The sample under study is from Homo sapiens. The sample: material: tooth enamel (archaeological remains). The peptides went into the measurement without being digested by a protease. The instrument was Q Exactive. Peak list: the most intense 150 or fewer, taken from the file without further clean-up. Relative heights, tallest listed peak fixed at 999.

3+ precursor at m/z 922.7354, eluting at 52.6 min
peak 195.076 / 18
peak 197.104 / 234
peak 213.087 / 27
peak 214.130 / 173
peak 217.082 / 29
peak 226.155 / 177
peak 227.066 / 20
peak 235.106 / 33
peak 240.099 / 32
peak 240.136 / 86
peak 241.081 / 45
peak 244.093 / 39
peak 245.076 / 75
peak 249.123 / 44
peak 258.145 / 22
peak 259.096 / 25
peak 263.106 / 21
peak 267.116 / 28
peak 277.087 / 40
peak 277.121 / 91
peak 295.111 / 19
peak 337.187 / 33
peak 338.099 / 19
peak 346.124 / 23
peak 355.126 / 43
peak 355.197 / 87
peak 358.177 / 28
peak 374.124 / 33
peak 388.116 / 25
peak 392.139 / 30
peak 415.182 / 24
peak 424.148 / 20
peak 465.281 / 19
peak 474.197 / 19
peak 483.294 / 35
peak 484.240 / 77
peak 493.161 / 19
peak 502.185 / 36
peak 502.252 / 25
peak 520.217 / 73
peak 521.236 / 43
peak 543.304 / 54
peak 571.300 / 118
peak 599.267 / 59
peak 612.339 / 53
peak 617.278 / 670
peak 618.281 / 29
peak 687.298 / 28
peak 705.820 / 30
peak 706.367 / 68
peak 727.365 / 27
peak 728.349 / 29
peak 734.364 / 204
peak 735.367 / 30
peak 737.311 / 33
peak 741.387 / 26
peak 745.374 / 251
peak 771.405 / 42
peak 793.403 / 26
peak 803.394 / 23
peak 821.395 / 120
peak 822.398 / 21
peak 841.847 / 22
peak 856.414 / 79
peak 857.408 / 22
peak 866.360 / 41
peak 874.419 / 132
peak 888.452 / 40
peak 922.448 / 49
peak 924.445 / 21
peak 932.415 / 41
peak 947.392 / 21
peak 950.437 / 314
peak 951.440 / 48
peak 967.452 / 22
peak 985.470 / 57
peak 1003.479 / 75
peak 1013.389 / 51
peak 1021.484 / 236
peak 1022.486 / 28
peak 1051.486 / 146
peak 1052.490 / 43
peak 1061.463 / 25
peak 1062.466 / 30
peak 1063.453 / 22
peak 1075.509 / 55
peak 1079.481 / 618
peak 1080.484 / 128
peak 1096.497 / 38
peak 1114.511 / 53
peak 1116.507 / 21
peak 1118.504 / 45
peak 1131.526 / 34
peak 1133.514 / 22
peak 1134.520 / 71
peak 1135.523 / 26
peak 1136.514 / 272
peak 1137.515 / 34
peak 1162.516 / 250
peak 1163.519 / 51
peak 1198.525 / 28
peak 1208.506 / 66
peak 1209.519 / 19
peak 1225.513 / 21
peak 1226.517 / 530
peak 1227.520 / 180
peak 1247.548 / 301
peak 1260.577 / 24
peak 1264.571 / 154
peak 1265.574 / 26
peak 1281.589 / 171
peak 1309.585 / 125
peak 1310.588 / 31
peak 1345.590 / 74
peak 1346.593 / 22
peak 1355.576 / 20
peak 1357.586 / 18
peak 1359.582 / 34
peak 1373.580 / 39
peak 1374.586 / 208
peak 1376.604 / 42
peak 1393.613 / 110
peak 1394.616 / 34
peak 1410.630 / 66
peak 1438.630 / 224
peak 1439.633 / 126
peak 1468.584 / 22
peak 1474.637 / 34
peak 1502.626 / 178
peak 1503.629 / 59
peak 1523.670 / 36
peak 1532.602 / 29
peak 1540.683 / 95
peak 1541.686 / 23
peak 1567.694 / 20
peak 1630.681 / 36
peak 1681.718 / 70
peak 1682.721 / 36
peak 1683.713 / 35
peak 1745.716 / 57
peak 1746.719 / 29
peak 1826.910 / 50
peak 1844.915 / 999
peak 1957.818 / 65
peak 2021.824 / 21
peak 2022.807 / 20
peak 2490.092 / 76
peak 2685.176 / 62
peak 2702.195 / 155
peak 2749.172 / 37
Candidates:
- GRPPYYSEEM(ox)FEQDFEKPKEED	almost certain
PTMs: oxidation on M10
Mass error: +1.5 ppm
Intensity explained: 71%
Protein: Enamelin (ENAM, Q9NRM1)
Measured neutral mass: 2765.184 Da
Peak annotations:
- y5, 617.278
- y6, 745.374
- y7, 874.419
- y8, 1021.484
- y9, 1136.514
- y10, 1264.571
- y11, 1393.613
- y12, 1540.683
- b2, 214.130
- b5, 571.300
- b6, 734.364
- b7, 821.395
- b8, 950.437
- b9, 1079.481
- b10, 1226.517
- b11, 1373.580
- b11 2+, 687.298
- b12, 1502.626
- b13, 1630.681
- b14, 1745.716
- b16, 2021.824
- y2-H2O, 245.076
- y3-H2O, 374.124
- y5-H2O, 599.267
- y6-H2O, 727.365
- y6-NH3, 728.349
- y7-H2O, 856.414
- y8-H2O, 1003.479
- y9-H2O, 1118.504
- y10-NH3, 1247.548
- b2-NH3, 197.104
- b9-H2O, 1061.463
- b10-CH4SO, 1162.516
- b10-H2O, 1208.506
- b11-CH4SO, 1309.585
- b11-H2O, 1355.576
- b12-CH4SO, 1438.630
- b14-CH4SO, 1681.718
- b16-CH4SO, 1957.818
- a5, 543.304
- a6, 706.367
- a7, 793.403
- a8, 922.448
- a9, 1051.486
- a10, 1198.525
- a11, 1345.590
- a12, 1474.637
- int(SE), 217.082
- int(KP), 226.155
- int(EK-H2O), 240.136
- int(QD), 244.093
- int(FE-CO), 249.123
- int(EK), 258.145
- int(M(ox)F-CO), 267.116
- int(EM(ox)), 277.087
- int(FE), 277.121
- int(M(ox)F), 295.111
- int(EKP-H2O), 337.187
- int(SEE), 346.124
- int(EKP), 355.197
- int(PPY), 358.177
- int(EKPK), 483.294
- int(PKEE), 484.240
- int(SEEM(ox)), 493.161
- int(PPYY), 521.236
- int(PPYYSE), 737.311
- y5 M+1, 618.281
- b6 M+1, 735.367
- b7 M+1, 822.398
- b8 M+1, 951.440
- y8 M+1, 1022.486
- a9 M+1, 1052.490
- b9-H2O M+1, 1062.466
- b9 M+1, 1080.484
- y9 M+1, 1137.515
- b10-CH4SO M+1, 1163.519
- b10-H2O M+1, 1209.519
- b10 M+1, 1227.520
- y10 M+1, 1265.574
- b11-CH4SO M+1, 1310.588
- a11 M+1, 1346.593
- y11 M+1, 1394.616
- b12-CH4SO M+1, 1439.633
- b12 M+1, 1503.629
- y12 M+1, 1541.686
- b14-CH4SO M+1, 1682.721
- b14-CH4SO M+2, 1683.713
- b14 M+1, 1746.719